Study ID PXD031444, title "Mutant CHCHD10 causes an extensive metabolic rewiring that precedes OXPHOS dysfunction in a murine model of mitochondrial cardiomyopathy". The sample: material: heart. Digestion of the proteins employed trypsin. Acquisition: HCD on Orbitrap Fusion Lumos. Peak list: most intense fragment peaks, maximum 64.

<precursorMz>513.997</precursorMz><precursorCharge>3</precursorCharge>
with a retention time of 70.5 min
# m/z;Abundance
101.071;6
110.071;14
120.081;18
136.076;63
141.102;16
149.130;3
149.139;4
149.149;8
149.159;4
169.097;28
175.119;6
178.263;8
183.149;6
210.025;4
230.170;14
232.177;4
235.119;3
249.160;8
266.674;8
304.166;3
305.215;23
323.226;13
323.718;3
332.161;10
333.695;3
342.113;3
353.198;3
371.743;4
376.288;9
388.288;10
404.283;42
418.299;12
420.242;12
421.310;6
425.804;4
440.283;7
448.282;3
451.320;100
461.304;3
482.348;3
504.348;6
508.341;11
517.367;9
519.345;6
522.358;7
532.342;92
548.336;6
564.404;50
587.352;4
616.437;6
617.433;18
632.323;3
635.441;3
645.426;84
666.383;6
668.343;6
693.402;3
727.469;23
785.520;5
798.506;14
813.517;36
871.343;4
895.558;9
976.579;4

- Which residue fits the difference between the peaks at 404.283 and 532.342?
  The match is glutamine (Q): gap 128.059, residue mass 128.059.

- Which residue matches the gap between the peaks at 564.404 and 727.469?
  It works out to 163.065, which fits tyrosine (Y) (residue mass 163.063).

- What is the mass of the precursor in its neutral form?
  1538.969 Da, found by subtracting 1.00728 from the m/z and multiplying the difference by 3.

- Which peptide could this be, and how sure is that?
  [+304.2071]-VQLPAYLK[+304.2071] - 0.99

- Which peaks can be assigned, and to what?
    101.07 Q immonium
  136.08 Y immonium
  141.10 int. PA-CO
  169.10 int. PA
  305.22 whole tag
  332.16 int. PAY
  376.29 a1
  404.28 b1
  448.28 y5²⁺
  451.32 y1
  504.35 a2
  532.34 b2
  564.40 y2
  617.43 a3
  645.43 b3
  727.47 y3
  785.52 a5
  798.51 y4
  813.52 b5
  895.56 y5
  976.58 b6

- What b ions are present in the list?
  b1, b2, b3, b5 and b6.

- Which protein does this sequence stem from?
  CDGSH iron-sulfur domain-containing protein 2 (Cisd2, Q9CQB5), residues 12 to 19.